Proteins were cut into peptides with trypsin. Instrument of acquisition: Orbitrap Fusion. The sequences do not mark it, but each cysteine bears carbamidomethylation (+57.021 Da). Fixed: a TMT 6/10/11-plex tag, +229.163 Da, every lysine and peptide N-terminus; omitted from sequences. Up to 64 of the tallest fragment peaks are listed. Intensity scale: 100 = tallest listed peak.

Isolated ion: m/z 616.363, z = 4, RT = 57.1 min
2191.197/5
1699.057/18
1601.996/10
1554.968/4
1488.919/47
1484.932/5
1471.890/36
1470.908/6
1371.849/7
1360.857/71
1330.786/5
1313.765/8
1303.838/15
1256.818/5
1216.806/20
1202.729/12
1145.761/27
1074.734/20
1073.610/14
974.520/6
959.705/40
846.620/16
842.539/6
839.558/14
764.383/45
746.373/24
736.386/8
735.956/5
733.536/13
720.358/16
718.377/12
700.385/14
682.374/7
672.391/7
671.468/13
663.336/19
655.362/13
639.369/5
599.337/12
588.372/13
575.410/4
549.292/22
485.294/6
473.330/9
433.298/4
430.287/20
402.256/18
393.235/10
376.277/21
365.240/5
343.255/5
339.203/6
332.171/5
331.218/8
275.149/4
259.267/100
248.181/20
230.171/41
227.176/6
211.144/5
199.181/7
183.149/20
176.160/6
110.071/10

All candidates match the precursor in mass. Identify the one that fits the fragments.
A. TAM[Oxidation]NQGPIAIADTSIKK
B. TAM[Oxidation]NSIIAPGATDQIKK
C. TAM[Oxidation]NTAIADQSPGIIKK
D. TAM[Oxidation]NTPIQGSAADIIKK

D = TAM[Oxidation]NTPIQGSAADIIKK. Match counts for b and y ions: 7 for A, 7 for B, 10 for C and 18 for D.

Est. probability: 0.99
Annotation: 183.149 -> int(PI-28), 199.181 -> int(II-28), 211.144 -> int(PI), 227.176 -> int(II), 230.171 -> tag ion, 331.218 -> b(1), 339.203 -> int(PIQ), 376.277 -> y(1), 402.256 -> b(2), 485.294 -> b(3)-64, 549.292 -> b(3), 599.337 -> b(4)-64, 663.336 -> b(4), 700.385 -> b(5)-64, 733.536 -> y(2), 735.956 -> y(10)-18^2, 736.386 -> a(5), 746.373 -> b(5)-18, 764.383 -> b(5), 846.620 -> y(3), 959.705 -> y(4), 974.520 -> b(7), 1074.734 -> y(5), 1145.761 -> y(6), 1216.806 -> y(7), 1303.838 -> y(8), 1360.857 -> y(9), 1470.908 -> y(10)-18, 1471.890 -> y(10)-17, 1488.919 -> y(10), 1601.996 -> y(11), 1699.057 -> y(12)